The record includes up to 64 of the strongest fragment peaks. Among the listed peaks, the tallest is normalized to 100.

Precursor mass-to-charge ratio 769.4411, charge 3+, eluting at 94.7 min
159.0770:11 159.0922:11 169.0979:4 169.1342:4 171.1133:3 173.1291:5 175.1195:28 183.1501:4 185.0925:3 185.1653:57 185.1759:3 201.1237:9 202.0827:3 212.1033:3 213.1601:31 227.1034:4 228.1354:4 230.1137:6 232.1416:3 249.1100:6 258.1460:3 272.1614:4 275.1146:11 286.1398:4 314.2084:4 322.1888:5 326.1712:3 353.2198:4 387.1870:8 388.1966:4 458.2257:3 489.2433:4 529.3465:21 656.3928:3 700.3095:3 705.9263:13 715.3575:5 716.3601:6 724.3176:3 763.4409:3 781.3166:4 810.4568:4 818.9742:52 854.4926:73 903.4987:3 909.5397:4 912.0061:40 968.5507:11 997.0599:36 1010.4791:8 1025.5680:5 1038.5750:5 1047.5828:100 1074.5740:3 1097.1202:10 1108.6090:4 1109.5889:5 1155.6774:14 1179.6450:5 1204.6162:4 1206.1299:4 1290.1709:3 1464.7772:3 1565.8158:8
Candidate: IVTGLDAPEVRPLTTVDQLLR
Conf.: confident, 99%
Close rivals: none
PTMs: none | Elemental formula: C102H176N28O32 | Share of listed intensity explained: 79% | Bond coverage: 12 of 20 | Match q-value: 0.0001 | Protein match: Cytosolic endo-beta-N-acetylglucosaminidase TIM barrel domain-containing protein (CHLRE_13g582250v5, A0A2K3D0F9) | Species: Chlamydomonas reinhardtii
Peak identities:
159.0770 11 internal-TG
159.0922 11 none
169.0979 4 internal-AP
169.1342 4 none
171.1133 3 internal-GL
173.1291 5 internal-VT-CO
175.1195 28 y1
183.1501 4 none
185.0925 3 none
185.1653 57 a2
185.1759 3 none
201.1237 9 internal-VT
202.0827 3 none
212.1033 3 none
213.1601 31 b2
227.1034 4 internal-PE
228.1354 4 none
230.1137 6 none
232.1416 3 none
249.1100 6 none
258.1460 3 internal-VTG
272.1614 4 internal-TGL
275.1146 11 none
286.1398 4 internal-GLD
314.2084 4 b3
322.1888 5 none
326.1712 3 internal-PEV
353.2198 4 b4-H2O
387.1870 8 internal-TGLD
388.1966 4 none
458.2257 3 none
489.2433 4 none
529.3465 21 y4
656.3928 3 y11 2+
700.3095 3 none
705.9263 13 y12 2+
715.3575 5 none
716.3601 6 none
724.3176 3 none
763.4409 3 p-H2O 3+
781.3166 4 none
810.4568 4 y14-NH3 2+
818.9742 52 y14 2+
854.4926 73 y15 2+
903.4987 3 y16-NH3 2+
909.5397 4 none
912.0061 40 y16 2+
968.5507 11 y17 2+
997.0599 36 y18 2+
1010.4791 8 none
1025.5680 5 none
1038.5750 5 y19-H2O 2+
1047.5828 100 y19 2+
1074.5740 3 none
1097.1202 10 y20 2+
1108.6090 4 none
1109.5889 5 none
1155.6774 14 y10
1179.6450 5 none
1204.6162 4 none
1206.1299 4 none
1290.1709 3 none
1464.7772 3 none
1565.8158 8 none

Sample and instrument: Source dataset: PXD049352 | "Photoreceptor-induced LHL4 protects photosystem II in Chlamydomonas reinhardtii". Material from Chlamydomonas reinhardtii was analysed. For digestion, trypsin was used. Acquisition instrument: Orbitrap Exploris 480.